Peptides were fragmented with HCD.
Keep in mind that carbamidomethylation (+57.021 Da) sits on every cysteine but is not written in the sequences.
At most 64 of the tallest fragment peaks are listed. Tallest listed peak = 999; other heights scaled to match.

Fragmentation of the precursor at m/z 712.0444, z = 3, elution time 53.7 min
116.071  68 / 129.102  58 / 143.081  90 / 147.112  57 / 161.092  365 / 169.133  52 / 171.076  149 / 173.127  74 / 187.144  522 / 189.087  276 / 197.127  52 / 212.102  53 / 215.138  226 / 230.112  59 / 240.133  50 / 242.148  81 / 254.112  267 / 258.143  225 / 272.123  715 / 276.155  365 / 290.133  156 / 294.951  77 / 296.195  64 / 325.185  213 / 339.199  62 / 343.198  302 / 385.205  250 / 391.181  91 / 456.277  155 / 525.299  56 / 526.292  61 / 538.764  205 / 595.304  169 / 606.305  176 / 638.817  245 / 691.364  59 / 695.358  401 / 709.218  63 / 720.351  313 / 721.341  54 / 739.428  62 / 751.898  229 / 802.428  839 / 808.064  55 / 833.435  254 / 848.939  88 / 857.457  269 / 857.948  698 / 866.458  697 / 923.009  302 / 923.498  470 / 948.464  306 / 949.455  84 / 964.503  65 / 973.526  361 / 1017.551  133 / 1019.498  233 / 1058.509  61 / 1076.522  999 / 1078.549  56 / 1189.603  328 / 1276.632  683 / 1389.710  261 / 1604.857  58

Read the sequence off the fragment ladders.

Neutral precursor mass: 2133.111 Da, from m/z 712.0444 at charge 3+.

y fragments, read from the C-terminus, starting with one water and one proton (19.018):
y1 147.112: +128.094 = K
y2 276.155: +129.043 = E
y3 391.181: +115.026 = D
y5 606.305: +215.124 = a gap that could be K + S
y6 720.351: +114.046 = N
y7 833.435: +113.084 = L/I
y8 948.464: +115.029 = D
y9 1019.498: +71.034 = A
y10 1076.522: +57.024 = G
y11 1189.603: +113.081 = L/I
y12 1276.632: +87.029 = S
y13 1389.710: +113.078 = L/I
Gap from the last y ion to MH+: 744.41 = a stretch that the mass alone does not identify

The b series goes from the N-terminus, and its starting value is a proton (1.007):
b2 189.087: +188.080 = a gap that could be G + M, or S + T
b3 290.133: +101.046 = T

Across the two ladders, b 290.133 to the complement of y 1389.710: 455.28 = a stretch that the mass alone does not identify

From these steps alone: <gap 188.080>T<gap 455.28>LSLGADLN<gap 215.124>DEK. Each L may be isoleucine.

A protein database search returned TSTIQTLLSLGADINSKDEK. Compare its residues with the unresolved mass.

TS accounts for the 188.080 gap (calc. 188.080).
IQTL accounts for the 455.28 gap (calc. 455.274).
SK accounts for the 215.124 gap (calc. 215.127).
Total: 2133.116 Da calculated, 2133.111 Da from the precursor.

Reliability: 99%
Labelled peaks: 1076.52 -> y10; 802.43 -> y15(2+); 272.12 -> b3-18; 857.95 -> y16-17(2+); 866.46 -> y16(2+); 1276.63 -> y12; 187.14 -> internal TI-28; 695.36 -> y13(2+); 276.16 -> y2; 161.09 -> a2; 973.53 -> y18(2+); 1189.60 -> y11; 720.35 -> y6; 948.46 -> y8; 343.20 -> internal TIQ; 923.01 -> y17(2+); 189.09 -> b2; 857.46 -> y16-18(2+); 1389.71 -> y13; 833.44 -> y7; 385.21 -> b4-18; 638.82 -> y12(2+); 1019.50 -> y9; 751.90 -> y14(2+); 215.14 -> internal TI; 258.14 -> y2-18; 325.19 -> internal TIQ-18; 538.76 -> y10(2+); 606.31 -> y5; 595.30 -> y11(2+); 290.13 -> b3; 456.28 -> internal IQTL; 171.08 -> b2-18; 391.18 -> y3; 242.15 -> internal IQ; 1058.51 -> y10-18; 230.11 -> internal QT; 129.10 -> y1-18; 147.11 -> y1; 212.10 -> internal QT-18; 197.13 -> internal TI-18